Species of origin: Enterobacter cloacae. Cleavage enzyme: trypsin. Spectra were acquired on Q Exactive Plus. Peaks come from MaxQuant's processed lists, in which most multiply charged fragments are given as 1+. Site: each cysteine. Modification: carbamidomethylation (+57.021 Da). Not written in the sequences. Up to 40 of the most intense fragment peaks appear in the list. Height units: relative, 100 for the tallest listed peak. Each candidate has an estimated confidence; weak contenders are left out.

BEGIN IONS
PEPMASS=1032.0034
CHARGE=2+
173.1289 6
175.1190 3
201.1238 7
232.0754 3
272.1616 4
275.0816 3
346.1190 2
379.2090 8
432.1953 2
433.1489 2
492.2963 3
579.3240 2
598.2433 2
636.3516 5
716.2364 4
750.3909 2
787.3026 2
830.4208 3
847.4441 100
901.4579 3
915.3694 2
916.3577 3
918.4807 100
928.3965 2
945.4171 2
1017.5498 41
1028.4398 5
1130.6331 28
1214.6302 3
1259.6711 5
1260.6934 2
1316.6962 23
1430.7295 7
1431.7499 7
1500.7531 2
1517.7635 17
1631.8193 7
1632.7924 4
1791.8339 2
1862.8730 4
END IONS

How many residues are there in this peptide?
20 residues in total.

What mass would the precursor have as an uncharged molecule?
From (m/z − 1.00728) × 2 we get 2061.992 Da.

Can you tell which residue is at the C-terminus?
Arginine (R).

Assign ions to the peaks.
175.1190: y1 +R, 379.2090: y3 +GF, 492.2963: y4 +I, 579.3240: y5 +S, 636.3516: y6 +G, 750.3909: y7 +N, 847.4441: y8 +P, 918.4807: y9 +A, 1017.5498: y10 +V, 1130.6331: y11 +L, 1259.6711: y12 +E, 1316.6962: y13 +G, 1430.7295: y14 +N, 1517.7635: y15 +S, 1631.8193: y16 +N, 1791.8339: y17 +C, 1862.8730: y18 +A, 201.1238: b2 +TV, 272.1616: b3 +A, 432.1953: b4 +C, 830.4208: y8-NH3, 901.4579: y9-NH3, 1500.7531: y15-NH3, 787.3026: b8-NH3, 915.3694: b9-H2O, 916.3577: b9-NH3, 1028.4398: b10-H2O, 173.1289: a2, 232.0754: internal-AC, 275.0816: internal-CN, 346.1190: internal-ACN, 433.1489: internal-ACNS

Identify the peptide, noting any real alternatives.
1. TVACNSNGELVAPNGSIGFR (confidence 0.99)

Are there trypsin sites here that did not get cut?
Zero.

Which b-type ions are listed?
b2, b3 and b4.